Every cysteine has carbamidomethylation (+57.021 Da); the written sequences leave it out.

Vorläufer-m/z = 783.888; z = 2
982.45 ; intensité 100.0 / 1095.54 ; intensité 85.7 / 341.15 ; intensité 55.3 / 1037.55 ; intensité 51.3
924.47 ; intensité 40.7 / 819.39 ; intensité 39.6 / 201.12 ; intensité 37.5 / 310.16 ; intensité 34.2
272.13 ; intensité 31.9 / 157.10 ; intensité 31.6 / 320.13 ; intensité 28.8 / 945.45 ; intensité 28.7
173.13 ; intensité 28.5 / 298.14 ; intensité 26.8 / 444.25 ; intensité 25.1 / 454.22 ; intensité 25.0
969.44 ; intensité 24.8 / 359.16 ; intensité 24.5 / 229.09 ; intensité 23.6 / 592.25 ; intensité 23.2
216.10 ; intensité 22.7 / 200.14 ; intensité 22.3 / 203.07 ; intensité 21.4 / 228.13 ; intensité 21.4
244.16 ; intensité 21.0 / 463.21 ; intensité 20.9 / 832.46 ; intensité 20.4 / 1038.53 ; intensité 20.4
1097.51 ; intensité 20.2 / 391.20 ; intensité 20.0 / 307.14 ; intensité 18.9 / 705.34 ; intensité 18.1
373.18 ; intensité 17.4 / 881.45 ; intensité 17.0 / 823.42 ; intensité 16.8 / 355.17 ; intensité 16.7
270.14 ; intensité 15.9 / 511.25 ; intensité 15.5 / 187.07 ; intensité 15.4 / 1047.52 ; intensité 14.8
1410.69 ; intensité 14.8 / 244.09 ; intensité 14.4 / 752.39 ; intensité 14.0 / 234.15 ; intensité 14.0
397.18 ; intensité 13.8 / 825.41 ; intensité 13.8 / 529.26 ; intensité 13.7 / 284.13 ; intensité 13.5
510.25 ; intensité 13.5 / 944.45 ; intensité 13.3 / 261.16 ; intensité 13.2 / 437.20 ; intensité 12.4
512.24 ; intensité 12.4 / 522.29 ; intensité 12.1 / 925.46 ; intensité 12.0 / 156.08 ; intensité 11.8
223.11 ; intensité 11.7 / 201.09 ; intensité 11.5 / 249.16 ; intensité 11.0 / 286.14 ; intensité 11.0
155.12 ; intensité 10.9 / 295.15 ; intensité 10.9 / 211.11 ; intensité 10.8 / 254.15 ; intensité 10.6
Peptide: GVDSIIYNIENDSK 99%
Modified residues: none
Molecular formula: C67H107N17O26
Share of listed intensity explained: 33%
Observed mass: 1565.761 Da
Peak labels: 157.10: b(2); 234.15: y(2); 272.13: b(3); 341.15: b(4)-H2O; 359.16: b(4); 391.20: int IYN; 463.21: y(4); 592.25: y(5); 705.34: y(6); 819.39: y(7); 982.45: y(8); 1095.54: y(9); 1410.69: y(12)

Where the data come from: The sample: organism: Plasmodium falciparum; strain: NF54; extract: streptavidin pull-down of biotinylated proteins; method: nanoLC-MS/MS Orbitrap Exploris 480 DDA positive mode. Digestion of the proteins employed trypsin. MS2 fragmentation method: HCD.